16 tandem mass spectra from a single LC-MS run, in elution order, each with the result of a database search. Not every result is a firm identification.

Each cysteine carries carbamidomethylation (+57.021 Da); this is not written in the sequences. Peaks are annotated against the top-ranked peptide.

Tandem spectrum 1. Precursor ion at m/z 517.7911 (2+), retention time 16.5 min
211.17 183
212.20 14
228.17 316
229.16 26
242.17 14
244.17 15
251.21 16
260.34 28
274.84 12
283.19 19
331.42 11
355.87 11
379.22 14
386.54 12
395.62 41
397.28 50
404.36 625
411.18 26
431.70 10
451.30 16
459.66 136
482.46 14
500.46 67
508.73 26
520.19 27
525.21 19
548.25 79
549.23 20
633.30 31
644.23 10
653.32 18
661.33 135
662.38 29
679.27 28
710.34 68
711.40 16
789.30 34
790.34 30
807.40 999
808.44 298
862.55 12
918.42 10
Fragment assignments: 211.17 [b2-NH3], 228.17 [b2], 260.34 [y2], 397.28 [y3], 404.36 [y7^2], 508.73 [p-H2O^2], 710.34 [y6], 711.40 [y6 13C], 807.40 [y7], 808.44 [y7 13C]
Likeliest peptide: VQPGQQHLK
Assignment confidence: firm
Elemental formula: C45H75N15O13; Share of listed intensity explained: 73%; Bonds covered: 4 of 8; Precursor neutral mass: 1033.568 Da

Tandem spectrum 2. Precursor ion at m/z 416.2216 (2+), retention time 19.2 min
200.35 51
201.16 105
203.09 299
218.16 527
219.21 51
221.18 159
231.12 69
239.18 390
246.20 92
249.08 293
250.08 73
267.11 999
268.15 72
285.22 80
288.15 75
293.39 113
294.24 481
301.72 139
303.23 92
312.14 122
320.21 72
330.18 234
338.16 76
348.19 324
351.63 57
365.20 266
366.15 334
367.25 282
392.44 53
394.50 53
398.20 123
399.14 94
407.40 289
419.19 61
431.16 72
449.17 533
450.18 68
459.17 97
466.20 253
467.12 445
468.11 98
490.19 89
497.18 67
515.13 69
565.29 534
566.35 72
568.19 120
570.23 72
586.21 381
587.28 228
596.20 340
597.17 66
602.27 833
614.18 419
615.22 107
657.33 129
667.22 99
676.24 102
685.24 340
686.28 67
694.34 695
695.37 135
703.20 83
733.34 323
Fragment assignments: 218.16 [y2], 239.18 [a2], 249.08 [b2-H2O], 267.11 [b2], 338.16 [a3], 365.20 [y3], 366.15 [b3], 407.40 [p-H2O^2], 449.17 [b4-H2O or y4-NH3], 466.20 [y4], 467.12 [b4], 468.11 [b4 13C], 565.29 [y5], 566.35 [y5 13C], 596.20 [b5-H2O], 597.17 [b5-H2O 13C], 614.18 [b5], 615.22 [b5 13C], 657.33 [a6], 667.22 [b6-H2O], 685.24 [b6], 686.28 [b6 13C], 694.34 [y6], 695.37 [y6 13C]
Likeliest peptide: HEVTFAK
Assignment confidence: firm
Elemental formula: C38H58N10O11; Share of listed intensity explained: 55%; Bonds covered: 6 of 6; Precursor neutral mass: 830.429 Da

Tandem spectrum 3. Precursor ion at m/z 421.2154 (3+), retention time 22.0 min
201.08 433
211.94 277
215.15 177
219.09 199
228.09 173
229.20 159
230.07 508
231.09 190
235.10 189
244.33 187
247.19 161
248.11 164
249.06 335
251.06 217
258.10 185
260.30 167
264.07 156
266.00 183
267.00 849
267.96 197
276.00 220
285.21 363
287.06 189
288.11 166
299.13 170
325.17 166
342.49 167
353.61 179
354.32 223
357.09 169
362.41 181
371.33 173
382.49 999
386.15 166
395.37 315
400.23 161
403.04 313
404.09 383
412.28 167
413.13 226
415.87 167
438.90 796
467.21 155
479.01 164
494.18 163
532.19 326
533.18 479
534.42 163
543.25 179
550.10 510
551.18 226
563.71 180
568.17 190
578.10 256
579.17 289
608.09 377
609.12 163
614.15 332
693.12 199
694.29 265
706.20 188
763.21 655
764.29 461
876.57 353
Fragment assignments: 230.07 [b2], 285.21 [y2], 287.06 [b3], 353.61 [y6^2], 382.49 [y7^2], 386.15 [b4], 438.90 [y8^2], 550.10 [y4], 551.18 [y4 13C], 706.20 [y6], 763.21 [y7], 876.57 [y8]
Likeliest peptide: TQGVLGGVQHEH
Assignment confidence: firm
Elemental formula: C53H84N18O18; Share of listed intensity explained: 29%; Bonds covered: 7 of 11; Precursor neutral mass: 1260.624 Da

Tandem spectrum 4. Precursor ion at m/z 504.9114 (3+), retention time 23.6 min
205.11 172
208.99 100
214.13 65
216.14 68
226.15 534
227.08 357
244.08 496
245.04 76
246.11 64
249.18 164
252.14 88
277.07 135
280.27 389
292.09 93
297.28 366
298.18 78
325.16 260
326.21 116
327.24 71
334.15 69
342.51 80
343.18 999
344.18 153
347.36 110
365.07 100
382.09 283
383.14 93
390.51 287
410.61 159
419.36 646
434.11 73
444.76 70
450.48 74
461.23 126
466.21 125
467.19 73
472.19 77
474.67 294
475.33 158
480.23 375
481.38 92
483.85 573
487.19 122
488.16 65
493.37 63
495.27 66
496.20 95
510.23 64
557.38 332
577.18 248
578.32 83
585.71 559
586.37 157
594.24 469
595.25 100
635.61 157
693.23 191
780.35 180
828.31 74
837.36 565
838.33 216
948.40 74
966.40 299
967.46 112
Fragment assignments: 216.14 [a2], 244.08 [b2], 325.16 [y3-H2O or b3-H2O], 343.18 [y3], 347.36 [y6^2], 419.36 [y8^2], 474.67 [y9-H2O^2], 480.23 [y4], 481.38 [y4 13C], 483.85 [y9^2], 557.38 [y10^2], 585.71 [y11^2 or b11^2], 594.24 [y5], 595.25 [y5 13C], 635.61 [y12^2], 693.23 [y6], 780.35 [y7], 837.36 [y8], 838.33 [y8 13C], 948.40 [y9-H2O], 966.40 [y9], 967.46 [y9 13C]
Likeliest peptide: ENVGFEGSVNHPAR
Assignment confidence: firm
Elemental formula: C64H97N21O22; Share of listed intensity explained: 55%; Bonds covered: 9 of 13; Precursor neutral mass: 1511.712 Da

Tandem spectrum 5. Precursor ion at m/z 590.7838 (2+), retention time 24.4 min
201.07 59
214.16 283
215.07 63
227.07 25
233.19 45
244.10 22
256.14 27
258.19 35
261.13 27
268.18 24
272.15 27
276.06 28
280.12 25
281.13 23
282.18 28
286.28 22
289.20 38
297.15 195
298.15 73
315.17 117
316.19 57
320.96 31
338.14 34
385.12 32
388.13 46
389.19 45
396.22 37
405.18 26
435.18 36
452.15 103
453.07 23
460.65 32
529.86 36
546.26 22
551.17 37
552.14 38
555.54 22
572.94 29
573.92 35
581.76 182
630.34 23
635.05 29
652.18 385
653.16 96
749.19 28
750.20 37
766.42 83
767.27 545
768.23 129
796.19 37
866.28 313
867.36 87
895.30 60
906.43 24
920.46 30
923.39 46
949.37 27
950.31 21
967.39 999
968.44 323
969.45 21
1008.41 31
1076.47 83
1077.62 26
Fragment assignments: 214.16 [b2], 297.15 [b3-H2O], 315.17 [b3], 338.14 [y2], 396.22 [b4-H2O], 435.18 [y3-NH3], 452.15 [y3], 453.07 [y3 13C], 581.76 [p-H2O^2], 652.18 [y5], 653.16 [y5 13C], 749.19 [y6-H2O], 750.20 [y6-NH3], 767.27 [y6], 768.23 [y6 13C], 866.28 [y7], 867.36 [y7 13C], 949.37 [y8-H2O], 967.39 [y8], 968.44 [y8 13C]
Likeliest peptide: NVTVDAENYR
Assignment confidence: firm
Elemental formula: C49H77N15O19; Share of listed intensity explained: 71%; Bonds covered: 6 of 9; Precursor neutral mass: 1179.553 Da

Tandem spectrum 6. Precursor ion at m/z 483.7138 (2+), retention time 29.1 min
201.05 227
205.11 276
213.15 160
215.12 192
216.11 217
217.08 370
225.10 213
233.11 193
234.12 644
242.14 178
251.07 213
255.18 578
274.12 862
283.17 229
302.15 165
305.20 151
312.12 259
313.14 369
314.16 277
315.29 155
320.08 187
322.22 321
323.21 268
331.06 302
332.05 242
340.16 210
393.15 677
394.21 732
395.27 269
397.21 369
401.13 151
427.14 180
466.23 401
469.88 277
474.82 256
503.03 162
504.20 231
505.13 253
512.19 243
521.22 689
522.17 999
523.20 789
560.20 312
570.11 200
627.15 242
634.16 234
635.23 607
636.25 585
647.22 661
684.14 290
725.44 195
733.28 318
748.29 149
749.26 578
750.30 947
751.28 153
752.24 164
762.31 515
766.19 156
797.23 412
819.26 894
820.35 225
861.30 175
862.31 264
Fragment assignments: 216.11 [b2], 313.14 [b3-H2O], 331.06 [b3], 401.13 [b4-NH3], 474.82 [p-H2O^2], 505.13 [b5], 634.16 [b6], 636.25 [y5]
Likeliest peptide: QSDSSEWK
Assignment confidence: good
Elemental formula: C40H59N11O17; Share of listed intensity explained: 11%; Bonds covered: 4 of 7; Precursor neutral mass: 965.413 Da

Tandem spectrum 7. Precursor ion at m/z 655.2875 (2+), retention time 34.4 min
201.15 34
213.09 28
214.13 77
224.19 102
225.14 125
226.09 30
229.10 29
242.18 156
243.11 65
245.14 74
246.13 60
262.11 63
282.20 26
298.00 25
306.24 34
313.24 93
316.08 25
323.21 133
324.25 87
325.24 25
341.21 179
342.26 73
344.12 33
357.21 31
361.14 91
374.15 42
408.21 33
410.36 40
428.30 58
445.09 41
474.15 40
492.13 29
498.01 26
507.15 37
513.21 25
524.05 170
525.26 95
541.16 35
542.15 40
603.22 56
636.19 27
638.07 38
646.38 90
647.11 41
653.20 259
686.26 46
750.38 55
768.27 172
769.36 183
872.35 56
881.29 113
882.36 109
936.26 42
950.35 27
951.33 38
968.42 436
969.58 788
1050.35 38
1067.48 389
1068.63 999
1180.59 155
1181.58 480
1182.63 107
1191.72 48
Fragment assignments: 229.10 [b2-NH3], 344.12 [y3-NH3], 357.21 [b3-NH3], 361.14 [y3], 374.15 [b3], 474.15 [y4], 542.15 [b4-H2O], 603.22 [y5], 646.38 [p-H2O^2], 750.38 [y6]
Likeliest peptide: MNQWM(ox)ELADR
Assignment confidence: good
Elemental formula: C54H84N16O18S2; Share of listed intensity explained: 7%; Bonds covered: 5 of 9; Precursor neutral mass: 1308.560 Da

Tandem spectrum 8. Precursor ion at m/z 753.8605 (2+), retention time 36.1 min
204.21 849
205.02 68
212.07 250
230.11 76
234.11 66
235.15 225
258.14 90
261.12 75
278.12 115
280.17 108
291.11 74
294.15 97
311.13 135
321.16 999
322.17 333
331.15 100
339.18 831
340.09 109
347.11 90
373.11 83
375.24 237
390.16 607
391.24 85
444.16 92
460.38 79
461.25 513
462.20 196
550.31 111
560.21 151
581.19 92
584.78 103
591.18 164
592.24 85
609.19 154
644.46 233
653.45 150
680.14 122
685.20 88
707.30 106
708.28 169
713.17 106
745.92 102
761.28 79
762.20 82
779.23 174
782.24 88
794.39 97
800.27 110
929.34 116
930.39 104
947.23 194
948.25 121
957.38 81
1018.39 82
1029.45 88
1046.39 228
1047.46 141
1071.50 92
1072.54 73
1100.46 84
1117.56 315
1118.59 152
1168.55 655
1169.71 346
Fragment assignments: 204.21 [y2], 311.13 [a3], 321.16 [b3-H2O], 339.18 [b3], 373.11 [y3-NH3], 390.16 [y3], 391.24 [y3 13C], 444.16 [y4-NH3], 461.25 [y4], 462.20 [y4 13C], 550.31 [b5], 560.21 [y5], 584.78 [y10^2], 653.45 [y11^2], 707.30 [y6], 713.17 [b6], 782.24 [b7-H2O], 794.39 [y7], 800.27 [b7], 929.34 [b8-H2O], 947.23 [b8], 948.25 [b8 13C], 957.38 [y8], 1029.45 [b9-NH3], 1046.39 [b9], 1047.46 [b9 13C], 1071.50 [y9], 1072.54 [y9 13C], 1100.46 [b10-NH3], 1117.56 [b10], 1118.59 [b10 13C], 1168.55 [y10], 1169.71 [y10 13C]
Likeliest peptide: SNHPNYSFVAWGK
Assignment confidence: firm
Elemental formula: C70H95N19O19; Share of listed intensity explained: 67%; Bonds covered: 10 of 12; Precursor neutral mass: 1505.706 Da

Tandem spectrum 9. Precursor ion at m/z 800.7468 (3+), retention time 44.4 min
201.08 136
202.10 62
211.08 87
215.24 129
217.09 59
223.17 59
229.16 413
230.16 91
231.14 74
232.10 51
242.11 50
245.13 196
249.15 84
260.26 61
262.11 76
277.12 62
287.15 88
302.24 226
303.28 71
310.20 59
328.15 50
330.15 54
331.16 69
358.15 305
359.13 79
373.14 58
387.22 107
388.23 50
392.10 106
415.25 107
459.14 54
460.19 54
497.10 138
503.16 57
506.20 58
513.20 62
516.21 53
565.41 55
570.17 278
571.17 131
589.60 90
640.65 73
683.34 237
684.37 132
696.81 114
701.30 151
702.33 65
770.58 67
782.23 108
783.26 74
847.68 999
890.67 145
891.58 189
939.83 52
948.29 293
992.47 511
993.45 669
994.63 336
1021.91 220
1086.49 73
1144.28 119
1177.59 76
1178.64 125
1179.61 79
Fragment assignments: 215.24 [b2], 242.11 [y2-H2O], 260.26 [y2], 310.20 [b3-H2O], 328.15 [b3], 373.14 [y3], 683.34 [y6-H2O], 684.37 [y6-H2O 13C], 701.30 [y6], 702.33 [y6 13C], 993.45 [y8], 994.63 [y8 13C]
Likeliest peptide: TLIYLSNKEEDTEYEQAILK
Assignment confidence: good
Elemental formula: C107H170N24O38; Share of listed intensity explained: 22%; Bonds covered: 6 of 19; Precursor neutral mass: 2399.219 Da

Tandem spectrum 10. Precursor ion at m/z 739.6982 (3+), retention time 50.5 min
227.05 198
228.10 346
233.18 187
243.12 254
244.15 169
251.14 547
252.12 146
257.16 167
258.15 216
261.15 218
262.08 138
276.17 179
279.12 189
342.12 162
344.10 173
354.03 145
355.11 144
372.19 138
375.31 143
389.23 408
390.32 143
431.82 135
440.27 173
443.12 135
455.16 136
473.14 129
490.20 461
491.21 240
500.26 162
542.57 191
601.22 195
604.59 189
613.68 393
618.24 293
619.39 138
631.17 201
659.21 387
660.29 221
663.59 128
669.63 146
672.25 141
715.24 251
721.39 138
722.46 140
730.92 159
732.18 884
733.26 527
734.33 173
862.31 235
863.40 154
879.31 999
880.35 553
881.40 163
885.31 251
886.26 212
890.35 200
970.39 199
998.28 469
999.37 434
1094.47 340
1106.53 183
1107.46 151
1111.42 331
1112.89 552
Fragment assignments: 251.14 [a2], 279.12 [b2], 389.23 [y3], 390.32 [y3 13C], 440.27 [y7^2], 443.12 [b7^2], 473.14 [y4-NH3], 490.20 [y4], 601.22 [y5-NH3 or y10-H2O^2], 613.68 [b10^2], 618.24 [y5], 619.39 [y5 13C], 631.17 [a5], 659.21 [b5], 660.29 [b5 13C], 715.24 [y6-NH3], 732.18 [y6], 733.26 [y6 13C], 862.31 [y7-NH3], 863.40 [y7-NH3 13C], 879.31 [y7], 880.35 [y7 13C], 885.31 [b7], 970.39 [a8 or y16^2], 998.28 [b8], 1106.53 [y9], 1107.46 [y9 13C], 1111.42 [b9]
Likeliest peptide: MFQDHPELLNIFNQTNQK
Assignment confidence: firm
Elemental formula: C98H149N27O30S; Share of listed intensity explained: 56%; Bonds covered: 11 of 17; Precursor neutral mass: 2216.073 Da

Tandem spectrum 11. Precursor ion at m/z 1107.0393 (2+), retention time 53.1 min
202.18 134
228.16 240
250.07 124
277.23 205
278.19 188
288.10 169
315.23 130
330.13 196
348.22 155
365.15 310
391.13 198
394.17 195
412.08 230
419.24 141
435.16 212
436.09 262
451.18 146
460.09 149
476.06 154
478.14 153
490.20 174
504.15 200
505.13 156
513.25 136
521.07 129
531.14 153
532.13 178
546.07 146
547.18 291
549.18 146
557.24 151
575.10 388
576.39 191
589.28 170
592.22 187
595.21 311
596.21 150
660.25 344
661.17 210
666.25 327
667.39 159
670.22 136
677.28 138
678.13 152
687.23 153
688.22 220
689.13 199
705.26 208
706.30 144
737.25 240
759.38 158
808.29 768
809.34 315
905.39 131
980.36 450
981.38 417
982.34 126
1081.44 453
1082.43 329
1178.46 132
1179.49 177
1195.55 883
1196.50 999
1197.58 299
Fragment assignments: 228.16 [b3], 288.10 [y2], 315.23 [b4], 412.08 [b5-NH3], 435.16 [y3], 575.10 [b6-NH3], 592.22 [b6], 595.21 [y4], 596.21 [y4 13C], 666.25 [y5], 667.39 [y5 13C], 677.28 [a7], 687.23 [b7-H2O], 688.22 [b7-NH3], 705.26 [b7], 737.25 [y6], 759.38 [b8-NH3], 808.29 [y7], 809.34 [y7 13C], 905.39 [b9], 980.36 [y9], 1081.44 [y10], 1082.43 [y10 13C], 1178.46 [y11-NH3], 1195.55 [y11]
Likeliest peptide: GVASNYLAELNTGDAAACFIR
Assignment confidence: firm
Elemental formula: C95H149N27O32S; Share of listed intensity explained: 47%; Bonds covered: 14 of 20; Precursor neutral mass: 2212.064 Da

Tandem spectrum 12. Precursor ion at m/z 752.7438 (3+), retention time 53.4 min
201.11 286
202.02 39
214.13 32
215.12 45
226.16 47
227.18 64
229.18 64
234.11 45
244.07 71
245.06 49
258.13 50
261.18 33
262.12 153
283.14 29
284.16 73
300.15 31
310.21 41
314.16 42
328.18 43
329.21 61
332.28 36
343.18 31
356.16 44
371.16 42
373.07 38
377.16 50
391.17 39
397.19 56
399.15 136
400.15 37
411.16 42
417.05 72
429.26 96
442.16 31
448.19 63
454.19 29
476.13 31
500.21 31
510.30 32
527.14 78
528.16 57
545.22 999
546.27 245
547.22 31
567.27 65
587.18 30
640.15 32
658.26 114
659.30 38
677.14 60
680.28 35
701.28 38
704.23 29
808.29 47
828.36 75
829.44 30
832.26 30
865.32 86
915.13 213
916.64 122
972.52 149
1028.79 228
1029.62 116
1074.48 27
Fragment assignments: 201.11 [b2], 244.07 [y2-H2O], 262.12 [y2], 314.16 [b3], 391.17 [y3], 411.16 [b4-H2O], 429.26 [b4], 448.19 [y4], 510.30 [b5-H2O], 545.22 [y5], 546.27 [y5 13C], 658.26 [y6], 659.30 [y6 13C], 828.36 [y8], 829.44 [y8 13C], 865.32 [y16^2], 1028.79 [y19^2]
Likeliest peptide: TVIDVNFDKPVISGLIPGEDK
Assignment confidence: firm
Elemental formula: C102H166N24O33; Share of listed intensity explained: 51%; Bonds covered: 10 of 20; Precursor neutral mass: 2255.210 Da

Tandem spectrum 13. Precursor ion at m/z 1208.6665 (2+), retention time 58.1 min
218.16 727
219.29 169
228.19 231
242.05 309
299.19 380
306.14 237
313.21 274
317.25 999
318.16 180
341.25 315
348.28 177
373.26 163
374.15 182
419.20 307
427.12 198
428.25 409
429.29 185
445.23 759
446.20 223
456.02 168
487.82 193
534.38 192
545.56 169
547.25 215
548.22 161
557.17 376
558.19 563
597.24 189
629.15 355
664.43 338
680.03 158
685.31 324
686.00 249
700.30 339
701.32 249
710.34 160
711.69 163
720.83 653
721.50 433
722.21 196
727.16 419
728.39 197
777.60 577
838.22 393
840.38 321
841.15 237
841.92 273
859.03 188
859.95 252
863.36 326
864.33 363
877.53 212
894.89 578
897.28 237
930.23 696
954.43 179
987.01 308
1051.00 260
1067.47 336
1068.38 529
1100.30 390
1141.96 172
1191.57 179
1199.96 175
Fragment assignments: 218.16 [y2], 299.19 [b3], 317.25 [y3], 427.12 [y4-H2O], 428.25 [b4], 445.23 [y4], 446.20 [y4 13C], 557.17 [b5], 558.19 [y5], 597.24 [b6-NH3], 629.15 [y6], 685.31 [b15^2], 700.30 [y7], 710.34 [b7-NH3], 720.83 [b16^2], 727.16 [b7], 840.38 [b8], 859.03 [b18^2], 863.36 [y8], 897.28 [b9], 954.43 [b10], 1067.47 [b11]
Likeliest peptide: AAREEGILGGISSGAAIYAALQVAK
Assignment confidence: firm
Elemental formula: C106H178N30O34; Share of listed intensity explained: 43%; Bonds covered: 17 of 24; Precursor neutral mass: 2415.318 Da

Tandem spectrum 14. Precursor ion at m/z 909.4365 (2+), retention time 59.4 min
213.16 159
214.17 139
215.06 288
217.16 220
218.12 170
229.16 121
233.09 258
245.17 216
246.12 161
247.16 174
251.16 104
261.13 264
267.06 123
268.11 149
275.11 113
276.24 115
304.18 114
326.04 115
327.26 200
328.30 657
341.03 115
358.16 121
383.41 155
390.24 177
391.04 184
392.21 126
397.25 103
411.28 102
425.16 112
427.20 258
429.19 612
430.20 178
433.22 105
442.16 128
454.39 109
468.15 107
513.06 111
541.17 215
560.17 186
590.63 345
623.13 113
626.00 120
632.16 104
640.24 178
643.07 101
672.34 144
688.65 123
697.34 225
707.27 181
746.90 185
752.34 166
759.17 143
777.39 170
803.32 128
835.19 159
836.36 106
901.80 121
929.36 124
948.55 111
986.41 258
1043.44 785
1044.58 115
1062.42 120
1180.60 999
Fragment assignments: 229.16 [b2-NH3], 275.11 [y3 or a3], 411.28 [y5-H2O], 429.19 [y5], 430.20 [y5 13C], 513.06 [b5], 560.17 [y6], 707.27 [y7], 835.19 [y8], 836.36 [y8 13C], 948.55 [y9]
Likeliest peptide: NMGPLDELLQM(ox)MPGAGK
Assignment confidence: fair
Next best: NMGPLDELLQMM(ox)PGAGK [speculative]
These differ only in where the modification sits.
Precursor neutral mass: 1816.858 Da

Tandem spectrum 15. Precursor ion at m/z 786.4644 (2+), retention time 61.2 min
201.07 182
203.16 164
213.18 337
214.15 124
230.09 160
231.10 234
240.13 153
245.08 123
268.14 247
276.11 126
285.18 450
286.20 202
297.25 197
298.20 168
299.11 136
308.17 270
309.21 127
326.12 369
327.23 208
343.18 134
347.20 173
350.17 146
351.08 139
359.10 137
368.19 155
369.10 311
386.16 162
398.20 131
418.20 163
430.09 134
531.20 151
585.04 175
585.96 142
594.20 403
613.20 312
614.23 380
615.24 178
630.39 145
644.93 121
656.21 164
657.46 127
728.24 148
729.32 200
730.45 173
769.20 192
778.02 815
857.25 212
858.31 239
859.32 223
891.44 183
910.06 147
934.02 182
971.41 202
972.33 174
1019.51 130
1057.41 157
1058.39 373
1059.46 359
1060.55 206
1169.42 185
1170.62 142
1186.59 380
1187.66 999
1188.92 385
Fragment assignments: 268.14 [b3-NH3], 285.18 [b3], 347.20 [y3], 368.19 [b4-H2O], 369.10 [b4-NH3], 386.16 [b4], 418.20 [y4], 531.20 [y5], 594.20 [y11^2], 630.39 [y6], 1186.59 [y11]
Likeliest peptide: QGVTPAQLFVLASLK
Assignment confidence: good
Elemental formula: C73H122N18O20; Share of listed intensity explained: 19%; Bonds covered: 6 of 14; Precursor neutral mass: 1570.914 Da

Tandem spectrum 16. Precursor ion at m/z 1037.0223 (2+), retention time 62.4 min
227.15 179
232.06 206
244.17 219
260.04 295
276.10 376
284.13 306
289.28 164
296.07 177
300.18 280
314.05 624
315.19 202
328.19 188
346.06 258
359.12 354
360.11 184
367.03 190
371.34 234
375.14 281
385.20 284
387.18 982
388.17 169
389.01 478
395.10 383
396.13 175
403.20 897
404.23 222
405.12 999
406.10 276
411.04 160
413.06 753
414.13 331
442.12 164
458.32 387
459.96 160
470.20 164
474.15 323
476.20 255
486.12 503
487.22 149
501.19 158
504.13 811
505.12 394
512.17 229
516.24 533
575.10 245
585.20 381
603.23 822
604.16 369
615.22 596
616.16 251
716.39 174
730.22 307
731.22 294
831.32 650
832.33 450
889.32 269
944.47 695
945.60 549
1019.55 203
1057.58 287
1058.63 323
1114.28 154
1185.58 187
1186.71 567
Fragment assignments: 227.15 [b2-H2O], 328.19 [y3-H2O], 346.06 [y3], 385.20 [y4-H2O], 403.20 [y4], 404.23 [y4 13C], 405.12 [b3], 406.10 [b3 13C], 476.20 [a4], 486.12 [b4-H2O], 487.22 [b4-H2O 13C], 504.13 [b4], 516.24 [y5], 585.20 [b5-H2O], 603.23 [b5], 604.16 [b5 13C], 615.22 [y6], 616.16 [y6 13C], 716.39 [b6], 730.22 [y7], 831.32 [y8], 832.33 [y8 13C], 944.47 [y9], 1057.58 [y10], 1185.58 [y11]
Likeliest peptide: EDCVVIGDQLLTDVLGGNR
Assignment confidence: firm
Elemental formula: C86H145N25O32S; Share of listed intensity explained: 47%; Bonds covered: 13 of 18; Precursor neutral mass: 2072.030 Da

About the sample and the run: Species of origin: Bacillus subtilis subsp. subtilis NCIB 3610 = ATCC 6051 = DSM 10. Sample details: strain: NCIB 3610; material: pellicle biofilm cells; time: 28 h. The proteins were cleaved with trypsin. These are HCD spectra. Low-resolution MS/MS; allow 0.5 m/z on fragment masses.